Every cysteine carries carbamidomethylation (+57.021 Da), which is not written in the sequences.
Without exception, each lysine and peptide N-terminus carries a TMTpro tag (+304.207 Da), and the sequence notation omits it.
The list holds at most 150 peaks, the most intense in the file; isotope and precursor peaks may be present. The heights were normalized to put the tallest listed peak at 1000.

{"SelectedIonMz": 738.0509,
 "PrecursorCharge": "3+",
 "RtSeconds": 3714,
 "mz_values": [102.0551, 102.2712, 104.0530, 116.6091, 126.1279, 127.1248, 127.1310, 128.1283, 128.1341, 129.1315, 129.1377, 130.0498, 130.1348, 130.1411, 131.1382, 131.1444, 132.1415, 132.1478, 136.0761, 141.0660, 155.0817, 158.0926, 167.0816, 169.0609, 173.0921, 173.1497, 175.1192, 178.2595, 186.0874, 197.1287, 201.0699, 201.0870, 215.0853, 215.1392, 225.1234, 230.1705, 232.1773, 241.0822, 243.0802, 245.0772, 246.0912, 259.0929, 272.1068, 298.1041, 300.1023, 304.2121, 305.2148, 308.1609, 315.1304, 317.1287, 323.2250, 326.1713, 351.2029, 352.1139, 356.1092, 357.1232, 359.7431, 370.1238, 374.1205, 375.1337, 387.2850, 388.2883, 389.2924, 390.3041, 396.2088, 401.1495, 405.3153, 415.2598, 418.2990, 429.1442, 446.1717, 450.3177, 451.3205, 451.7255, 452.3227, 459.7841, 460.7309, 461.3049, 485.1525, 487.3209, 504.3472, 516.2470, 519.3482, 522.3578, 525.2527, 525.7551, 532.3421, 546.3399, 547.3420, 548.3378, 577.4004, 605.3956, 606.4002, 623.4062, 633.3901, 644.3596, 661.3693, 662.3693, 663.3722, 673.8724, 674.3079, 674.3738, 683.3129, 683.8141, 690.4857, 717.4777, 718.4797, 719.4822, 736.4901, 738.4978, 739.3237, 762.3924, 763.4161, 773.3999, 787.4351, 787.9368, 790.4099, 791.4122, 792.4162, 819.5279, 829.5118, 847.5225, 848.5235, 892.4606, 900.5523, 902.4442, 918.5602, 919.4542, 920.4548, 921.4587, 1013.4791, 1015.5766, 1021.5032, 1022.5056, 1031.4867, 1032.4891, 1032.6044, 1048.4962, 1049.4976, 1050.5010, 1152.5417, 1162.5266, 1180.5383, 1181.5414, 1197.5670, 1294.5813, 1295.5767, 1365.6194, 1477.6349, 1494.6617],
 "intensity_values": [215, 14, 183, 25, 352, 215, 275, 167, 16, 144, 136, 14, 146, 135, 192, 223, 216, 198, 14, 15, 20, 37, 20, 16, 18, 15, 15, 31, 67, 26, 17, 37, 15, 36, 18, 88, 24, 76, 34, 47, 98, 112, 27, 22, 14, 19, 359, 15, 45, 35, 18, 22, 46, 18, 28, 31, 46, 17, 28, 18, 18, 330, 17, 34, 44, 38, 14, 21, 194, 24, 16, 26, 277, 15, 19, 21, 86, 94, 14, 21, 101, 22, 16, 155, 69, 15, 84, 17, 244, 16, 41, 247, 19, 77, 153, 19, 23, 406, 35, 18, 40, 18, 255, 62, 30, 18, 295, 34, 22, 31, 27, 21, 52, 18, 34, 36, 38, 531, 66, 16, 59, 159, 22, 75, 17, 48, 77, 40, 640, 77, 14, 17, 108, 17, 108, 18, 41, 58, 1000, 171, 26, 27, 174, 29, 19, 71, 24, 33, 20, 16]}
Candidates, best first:
- LEDEEEMNAELT(-h2o)AK	good, 85%
Calculated monoisotopic mass: 2211.1226 Da | Bond coverage: 13 of 13 | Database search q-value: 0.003 | Observed mass: 2211.131 Da | Stretches of unproven order: none
Peak labels: b6 1049.4976, b5 920.4548, b4 791.4122, b3 662.3693, tag ion 305.2148, reporter 126.1279, y4 718.4797, y1 451.3205, reporter 127.1310, y3 605.3956, b2 547.3420, reporter 131.1444, reporter 132.1415, reporter 127.1248, immonium E 102.0551, reporter 132.1478, b1 418.2990, reporter 131.1382, immonium M 104.0530, b7 1180.5383, b6 M+1 1050.5010, reporter 128.1283, y5 847.5225, y2 522.3578, reporter 130.1348, reporter 129.1315, reporter 129.1377, reporter 130.1411, EE internal 259.0929, a6 1021.5032, b6-H2O 1031.4867, y2-H2O 504.3472, MN internal 246.0912, b5 M+1 921.4587, y6 918.5602, EE-H2O internal 241.0822, a5 892.4606, b8 1294.5813, NA internal 186.0874, b4 M+1 792.4162, y5-H2O 829.5118, a4 763.4161, b5-H2O 902.4442, ED internal 245.0772, y4(2+) 359.7431, NAE internal 315.1304, y7 1032.6044, AE internal 201.0870, NA-CO internal 158.0926, MNA internal 317.1287, b3 M+1 663.3722, a1 390.3041, y4 M+1 719.4822, b9 1365.6194, EMN-H2O internal 357.1232, b7 M+1 1181.5414, EDE internal 374.1205, EDE-H2O internal 356.1092, b7-H2O 1162.5266, LT(-h2o) internal 197.1287, a7 1152.5417, b8 M+1 1295.5767, y5 M+1 848.5235, ELT(-h2o) internal 326.1713, y5-H2O(2+) 415.2598, y6(2+) 459.7841, b10-NH3 1477.6349, T(-h2o)A internal 155.0817, y3 M+1 606.4002, b3-H2O 644.3596, y1 M+1 452.3227, AE-CO internal 173.0921, EMN internal 375.1337, b6-H2O M+1 1032.4891, b4-H2O 773.3999, y6-H2O 900.5523, y7-NH3 1015.5766, a6 M+1 1022.5056, EMNA internal 446.1717, reporter 128.1341, a2 519.3482, b10 1494.6617, ELT(-h2o)-H2O internal 308.1609

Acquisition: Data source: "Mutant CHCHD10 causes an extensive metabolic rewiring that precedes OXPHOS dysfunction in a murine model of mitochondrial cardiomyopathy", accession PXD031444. Sample from Mus musculus. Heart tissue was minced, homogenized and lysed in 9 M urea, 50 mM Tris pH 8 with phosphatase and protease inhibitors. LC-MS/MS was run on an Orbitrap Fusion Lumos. The sample: material: heart. The proteins underwent trypsin digestion. Acquisition: HCD on Orbitrap Fusion Lumos.